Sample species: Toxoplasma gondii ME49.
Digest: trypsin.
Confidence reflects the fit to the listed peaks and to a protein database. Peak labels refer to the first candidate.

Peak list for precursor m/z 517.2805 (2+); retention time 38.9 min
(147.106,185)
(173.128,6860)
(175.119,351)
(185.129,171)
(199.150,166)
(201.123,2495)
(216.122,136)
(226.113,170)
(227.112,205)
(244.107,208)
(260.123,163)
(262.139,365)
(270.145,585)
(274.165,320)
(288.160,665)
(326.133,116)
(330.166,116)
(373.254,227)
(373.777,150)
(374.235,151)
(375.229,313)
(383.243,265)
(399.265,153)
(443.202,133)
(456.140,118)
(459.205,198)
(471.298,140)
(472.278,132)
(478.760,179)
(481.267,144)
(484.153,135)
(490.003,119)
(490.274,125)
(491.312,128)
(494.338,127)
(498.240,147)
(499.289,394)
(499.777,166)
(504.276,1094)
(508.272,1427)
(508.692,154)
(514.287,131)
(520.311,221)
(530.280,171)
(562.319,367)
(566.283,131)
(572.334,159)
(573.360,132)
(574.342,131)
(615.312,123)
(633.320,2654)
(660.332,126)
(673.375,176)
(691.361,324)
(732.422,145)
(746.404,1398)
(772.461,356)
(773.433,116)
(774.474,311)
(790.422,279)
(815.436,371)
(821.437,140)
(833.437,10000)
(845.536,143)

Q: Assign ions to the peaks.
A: 175.12: y1 +R, 375.23: y3 +IS, 504.28: y4 +E, 633.32: y5 +E, 746.40: y6 +L, 833.44: y7 +S, 201.12: b2 +SI, 288.16: b3 +S, 530.28: b5 +LE, 615.31: y5-18, 815.44: y7-18, 270.15: b3-18, 173.13: a2, 508.27: prec-18^2, 330.17: int(SLE), 459.21: int(SLEE)

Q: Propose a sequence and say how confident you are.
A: SISLEEISR 99%

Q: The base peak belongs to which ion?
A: The ion y7 gives the peak at m/z 833.437; it corresponds to the last 7 residues (SLEEISR), charge 1+.

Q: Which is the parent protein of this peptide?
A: RNA helicase (TGME49_221660, S8GJH3), residues 642 to 650.

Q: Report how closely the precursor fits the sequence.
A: The calculated value is m/z 517.2798, and the resulting error is +1.3 ppm.

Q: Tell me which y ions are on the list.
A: y1, y3, y4, y5, y6 and y7.